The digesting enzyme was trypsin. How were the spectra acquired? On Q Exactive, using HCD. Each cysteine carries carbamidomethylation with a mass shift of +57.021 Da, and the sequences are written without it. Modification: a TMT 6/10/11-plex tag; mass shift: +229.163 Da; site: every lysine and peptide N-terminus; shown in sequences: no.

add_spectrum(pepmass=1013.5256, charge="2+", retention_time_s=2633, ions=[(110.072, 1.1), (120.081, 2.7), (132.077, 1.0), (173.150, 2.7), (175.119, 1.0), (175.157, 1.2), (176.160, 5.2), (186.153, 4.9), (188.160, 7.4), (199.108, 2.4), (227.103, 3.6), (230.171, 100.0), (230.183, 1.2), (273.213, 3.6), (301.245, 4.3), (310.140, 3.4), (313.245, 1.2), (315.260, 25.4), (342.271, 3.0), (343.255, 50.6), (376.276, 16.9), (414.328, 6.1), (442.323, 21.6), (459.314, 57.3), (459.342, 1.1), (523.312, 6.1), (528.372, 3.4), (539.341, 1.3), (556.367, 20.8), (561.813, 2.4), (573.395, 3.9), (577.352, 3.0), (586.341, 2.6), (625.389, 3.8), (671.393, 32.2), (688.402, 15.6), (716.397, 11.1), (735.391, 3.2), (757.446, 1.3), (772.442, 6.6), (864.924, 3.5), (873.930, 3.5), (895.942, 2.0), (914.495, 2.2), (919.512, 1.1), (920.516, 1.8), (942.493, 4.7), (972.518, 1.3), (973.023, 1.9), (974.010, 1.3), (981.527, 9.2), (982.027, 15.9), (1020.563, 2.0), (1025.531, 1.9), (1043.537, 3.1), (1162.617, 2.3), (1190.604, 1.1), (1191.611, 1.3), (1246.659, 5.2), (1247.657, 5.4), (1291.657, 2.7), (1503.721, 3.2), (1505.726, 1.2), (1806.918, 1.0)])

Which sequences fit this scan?
LVNCPETFTPDM[Oxidation]K
Reliability: almost certain, 99%
Close rivals: none

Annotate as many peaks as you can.
- cleaved tag, 230.171
- y2-CH4SO, 459.314
- b1, 343.255
- y4-CH4SO, 671.393
- a1, 315.260
- b2, 442.323
- b3, 556.367
- y1, 376.276
- parent-CH4SO(2+) M+1, 982.027
- a4, 688.402
- b4, 716.397
- parent-CH4SO(2+), 981.527
- y5-CH4SO, 772.442
- y2, 523.312
- a2, 414.328
- y9-CH4SO M+1, 1247.657
- y9-CH4SO, 1246.659
- b6, 942.493
- a3, 528.372
- y4, 735.391
- b7, 1043.537
- imm(F), 120.081
- b9, 1291.657
- a8, 1162.617
- a6, 914.495
- y7-CH4SO, 1020.563
- b7-H2O, 1025.531
- b8 M+1, 1191.611
- b3-NH3, 539.341
- b8, 1190.604
- y6-CH4SO, 919.512

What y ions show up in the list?
y1, y2 and y4.

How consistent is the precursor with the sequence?
By calculation the m/z is 1013.5231, which means an error of +2.5 ppm.